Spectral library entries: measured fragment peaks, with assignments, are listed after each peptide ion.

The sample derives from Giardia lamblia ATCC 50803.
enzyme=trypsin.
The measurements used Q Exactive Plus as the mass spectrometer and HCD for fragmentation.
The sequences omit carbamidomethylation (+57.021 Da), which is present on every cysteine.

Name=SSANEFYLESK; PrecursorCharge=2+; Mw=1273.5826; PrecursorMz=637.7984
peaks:
x = 101.071, intensity = 25
x = 102.055, intensity = 28, annotation = imm E
x = 110.072, intensity = 29
x = 120.081, intensity = 48, annotation = imm F
x = 129.066, intensity = 22
x = 129.102, intensity = 46, annotation = y1-H2O
x = 131.081, intensity = 13, annotation = int(SA-CO)
x = 133.043, intensity = 16
x = 136.076, intensity = 100, annotation = imm Y
x = 147.076, intensity = 57, annotation = a2
x = 147.113, intensity = 29, annotation = y1
x = 157.061, intensity = 35, annotation = b2-H2O
x = 159.076, intensity = 20, annotation = int(SA)
x = 175.072, intensity = 41, annotation = b2
x = 175.119, intensity = 27
x = 186.087, intensity = 22, annotation = int(AN)
x = 187.144, intensity = 85
x = 197.129, intensity = 14
x = 200.140, intensity = 16
x = 201.123, intensity = 24
x = 215.139, intensity = 39
x = 223.108, intensity = 18
x = 228.098, intensity = 38, annotation = b3-H2O
x = 234.145, intensity = 44, annotation = y2
x = 244.093, intensity = 17, annotation = int(NE)
x = 254.149, intensity = 14
x = 277.154, intensity = 14, annotation = int(YL)
x = 315.130, intensity = 16, annotation = int(ANE)
x = 334.139, intensity = 40
x = 345.177, intensity = 21, annotation = y3-H2O
x = 363.187, intensity = 24, annotation = y3
x = 366.130, intensity = 14
x = 476.272, intensity = 28, annotation = y4
x = 786.404, intensity = 46, annotation = y6
x = 794.353, intensity = 19
x = 850.401, intensity = 13
x = 915.446, intensity = 27, annotation = y7
x = 1022.462, intensity = 15
x = 1029.490, intensity = 27, annotation = y8
x = 1100.526, intensity = 18, annotation = y9
//
ID confidence: high